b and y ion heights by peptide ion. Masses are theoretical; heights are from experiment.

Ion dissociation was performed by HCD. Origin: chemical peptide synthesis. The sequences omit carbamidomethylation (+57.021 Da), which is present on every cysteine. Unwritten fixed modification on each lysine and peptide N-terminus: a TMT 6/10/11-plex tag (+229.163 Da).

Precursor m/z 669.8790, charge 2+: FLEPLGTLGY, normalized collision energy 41
peak 182.081 9 = y1
peak 239.103 6 = y2
peak 377.239 19 = b1
peak 490.323 25 = b2
peak 619.365 100 = b3
peak 716.418 11 = b4
peak 829.502 11 = b5
peak 886.524 15 = b6
peak 987.571 4 = b7

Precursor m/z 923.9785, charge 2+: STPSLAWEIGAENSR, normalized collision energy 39
peak 175.119 46 = y1
peak 262.151 18 = y2
peak 317.202 100 = b1
peak 376.194 37 = y3
peak 418.250 58 = b2
peak 505.237 7 = y4
peak 576.274 8 = y5
peak 602.335 43 = b4
peak 633.295 25 = y6
peak 715.419 42 = b5
peak 746.379 43 = y7
peak 786.456 61 = b6
peak 875.422 14 = y8
peak 972.535 13 = b7
peak 1061.501 17 = y9
peak 1101.578 18 = b8
peak 1132.538 17 = y10
peak 1214.662 2 = b9
peak 1245.622 8 = y11
peak 1332.654 7 = y12
peak 1429.707 26 = y13
peak 1530.755 3 = y14

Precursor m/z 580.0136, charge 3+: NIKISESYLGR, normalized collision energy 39
peak 175.119 100 = y1
peak 232.140 17 = y2
peak 344.213 68 = b1
peak 345.224 23 = y3
peak 407.781 66 = b3^2+
peak 457.297 25 = b2
peak 464.323 38 = b4^2+
peak 507.839 22 = b5^2+
peak 572.361 63 = b6^2+
peak 595.320 45 = y5
peak 615.877 91 = b7^2+
peak 641.372 19 = y9^2+
peak 697.408 46 = b8^2+
peak 697.914 77 = y10^2+
peak 753.950 11 = b9^2+
peak 782.461 33 = b10^2+
peak 811.394 34 = y7
peak 924.479 15 = y8

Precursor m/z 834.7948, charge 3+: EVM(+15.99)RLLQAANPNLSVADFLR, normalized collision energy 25
peak 435.271 67 = y3
peak 566.311 33 = y10^2+
peak 686.384 67 = b10^2+
peak 1034.563 100 = y9
peak 1131.616 67 = y10